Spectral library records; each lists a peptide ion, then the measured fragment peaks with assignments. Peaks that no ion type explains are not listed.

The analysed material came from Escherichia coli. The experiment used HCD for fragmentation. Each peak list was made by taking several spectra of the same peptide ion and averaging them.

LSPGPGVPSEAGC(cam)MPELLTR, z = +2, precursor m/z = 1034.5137
175.119	4	y1
212.103	2	int. GPG
276.167	2	y2
309.155	16	int. PGPG
311.171	4	int. GPGV
389.250	2	y3
502.335	3	y4
580.346	4	a7
590.329	7	b7-18
608.340	14	b7
728.430	8	y6
730.847	5	y13(2+)
857.417	6	y16(2+)
859.470	2	y7
934.455	23	y18(2+)
1076.522	7	y9
1147.559	7	y10
1276.601	2	y11
1363.633	3	y12
1443.670	2	y13-17
1460.687	100	y13
1559.753	2	y14
1713.828	2	y16
1770.850	3	y17
ID confidence: 99%